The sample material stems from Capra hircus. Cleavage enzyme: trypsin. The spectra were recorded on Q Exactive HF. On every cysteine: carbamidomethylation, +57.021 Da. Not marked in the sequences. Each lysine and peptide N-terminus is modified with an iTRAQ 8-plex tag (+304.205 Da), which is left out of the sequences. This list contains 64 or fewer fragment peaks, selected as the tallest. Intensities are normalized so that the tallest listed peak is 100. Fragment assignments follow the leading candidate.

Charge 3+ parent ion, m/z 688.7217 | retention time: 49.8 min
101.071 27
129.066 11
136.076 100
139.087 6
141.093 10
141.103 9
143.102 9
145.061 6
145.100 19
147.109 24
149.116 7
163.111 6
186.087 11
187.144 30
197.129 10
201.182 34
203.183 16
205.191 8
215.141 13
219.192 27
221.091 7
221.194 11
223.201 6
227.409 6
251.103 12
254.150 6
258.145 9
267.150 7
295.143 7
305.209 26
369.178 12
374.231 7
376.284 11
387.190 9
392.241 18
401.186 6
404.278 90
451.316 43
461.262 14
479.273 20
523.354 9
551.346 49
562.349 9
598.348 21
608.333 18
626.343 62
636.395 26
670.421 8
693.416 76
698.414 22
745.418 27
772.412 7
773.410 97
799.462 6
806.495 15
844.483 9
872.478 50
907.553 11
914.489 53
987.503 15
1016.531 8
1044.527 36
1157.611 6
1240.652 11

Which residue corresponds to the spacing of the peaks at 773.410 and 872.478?
Spacing 99.068 -> valine (V), residue mass 99.068.

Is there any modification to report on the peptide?
Yes, the peptide carries deamidation on N6.

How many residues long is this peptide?
The peptide has 14 residues.

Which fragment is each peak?
451.32 (y1 +K), 636.40 (y3 +GQ), 693.42 (y4 +G), 806.50 (y5 +L), 907.55 (y6 +T), 392.24 (b1 +S), 479.27 (b2 +S), 626.34 (b3 +F), 773.41 (b4 +F), 872.48 (b5 +V), 987.50 (b6 +N(deam)), 1044.53 (b7 +G), 1157.61 (b8 +L), 562.35 (y2-NH3), 461.26 (b2-H2O), 608.33 (b3-H2O), 1240.65 (b9-H2O), 598.35 (a3), 745.42 (a4), 844.48 (a5), 1016.53 (a7), 186.09 (internal-GQ), 267.15 (internal-FF-CO), 295.14 (internal-FF), 101.07 (imm Q), 305.21 (intact tag)

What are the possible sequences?
SSFFVN(deam)GLTLGGQK [99%]

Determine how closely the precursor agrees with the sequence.
Computed m/z 688.7244, giving -3.9 ppm error.

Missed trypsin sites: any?
Missed sites: 0.

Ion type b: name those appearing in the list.
b1, b2, b3, b4, b5, b6, b7 and b8.